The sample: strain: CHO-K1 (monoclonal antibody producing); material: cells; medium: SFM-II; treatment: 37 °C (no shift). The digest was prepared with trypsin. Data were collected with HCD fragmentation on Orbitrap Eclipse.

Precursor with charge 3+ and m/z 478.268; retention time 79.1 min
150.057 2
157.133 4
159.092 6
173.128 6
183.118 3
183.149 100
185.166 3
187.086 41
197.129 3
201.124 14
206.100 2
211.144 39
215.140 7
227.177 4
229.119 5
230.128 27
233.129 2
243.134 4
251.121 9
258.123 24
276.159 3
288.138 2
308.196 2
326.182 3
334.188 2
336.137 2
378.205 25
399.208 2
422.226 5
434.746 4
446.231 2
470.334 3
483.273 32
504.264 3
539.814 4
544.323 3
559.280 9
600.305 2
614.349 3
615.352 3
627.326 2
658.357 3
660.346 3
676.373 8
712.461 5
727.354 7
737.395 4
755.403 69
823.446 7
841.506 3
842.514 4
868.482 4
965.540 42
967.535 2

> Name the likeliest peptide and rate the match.
AWPIPLPVHSTSK
Estimated probability: 0.99

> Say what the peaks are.
183.15	internal PI-CO
755.40	y7
965.54	y9
211.14	internal PI
483.27	y9²⁺
230.13	a2
378.21	y7²⁺
258.12	b2
559.28	y5
159.09	y3-H2O²⁺
422.23	y4
539.81	y10²⁺
737.40	y7-H2O
868.48	y8
434.75	y8²⁺
197.13	internal PV
658.36	y6
544.32	internal PLPVH
308.20	internal PIP
334.19	internal PVH

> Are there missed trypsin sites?
No.

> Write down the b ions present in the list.
b2.

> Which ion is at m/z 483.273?
m/z 483.273 is y9²⁺: the last 9 residues (PLPVHSTSK), charge 2+.

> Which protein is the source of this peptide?
Uncharacterized protein LOC118238197 (LOC118238197, A0A9J7K0H3), residues 31 to 43; the same sequence is also encoded elsewhere (other genes: 2).